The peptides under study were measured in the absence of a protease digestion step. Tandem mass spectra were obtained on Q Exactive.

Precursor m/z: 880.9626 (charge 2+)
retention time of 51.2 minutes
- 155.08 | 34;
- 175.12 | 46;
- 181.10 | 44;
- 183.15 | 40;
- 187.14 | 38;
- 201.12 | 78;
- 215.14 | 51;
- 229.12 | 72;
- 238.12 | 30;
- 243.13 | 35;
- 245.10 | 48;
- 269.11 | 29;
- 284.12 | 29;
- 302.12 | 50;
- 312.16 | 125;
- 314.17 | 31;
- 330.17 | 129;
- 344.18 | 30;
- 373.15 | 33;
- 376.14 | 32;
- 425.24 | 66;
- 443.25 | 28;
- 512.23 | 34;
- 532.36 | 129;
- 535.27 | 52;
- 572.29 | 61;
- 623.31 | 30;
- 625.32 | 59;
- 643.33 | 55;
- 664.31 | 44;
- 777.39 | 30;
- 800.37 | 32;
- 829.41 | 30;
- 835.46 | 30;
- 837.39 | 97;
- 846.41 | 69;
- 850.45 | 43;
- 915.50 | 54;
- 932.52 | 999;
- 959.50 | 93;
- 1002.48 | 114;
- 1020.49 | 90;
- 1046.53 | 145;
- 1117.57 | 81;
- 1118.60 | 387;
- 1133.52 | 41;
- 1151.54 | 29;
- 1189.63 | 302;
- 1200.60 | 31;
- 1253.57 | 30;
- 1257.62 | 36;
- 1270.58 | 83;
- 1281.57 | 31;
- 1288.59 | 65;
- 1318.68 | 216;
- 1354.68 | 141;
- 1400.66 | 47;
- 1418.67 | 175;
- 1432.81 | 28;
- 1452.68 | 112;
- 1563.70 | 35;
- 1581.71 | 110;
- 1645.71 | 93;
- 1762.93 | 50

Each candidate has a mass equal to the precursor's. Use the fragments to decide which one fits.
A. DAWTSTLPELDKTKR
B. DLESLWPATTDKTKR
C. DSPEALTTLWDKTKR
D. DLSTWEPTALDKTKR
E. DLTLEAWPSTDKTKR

E; DLTLEAWPSTDKTKR.

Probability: 99%
Identified fragments: 175.12 (y1+ +R), 532.36 (y4+ +KTK), 835.46 (y7+ +STD), 932.52 (y8+ +P), 1118.60 (y9+ +W), 1189.63 (y10+ +A), 1318.68 (y11+ +E), 229.12 (b2+ +DL), 330.17 (b3+ +T), 443.25 (b4+ +L), 572.29 (b5+ +E), 643.33 (b6+ +A), 829.41 (b7+ +W), 915.50 (y8-NH3+), 312.16 (b3-H2O+), 425.24 (b4-H2O+), 625.32 (b6-H2O+), 201.12 (a2+), 187.14 (int(LT-CO)), 215.14 (int(LT)), 243.13 (int(LE)), 314.17 (int(LEA)), 344.18 (int(TLE))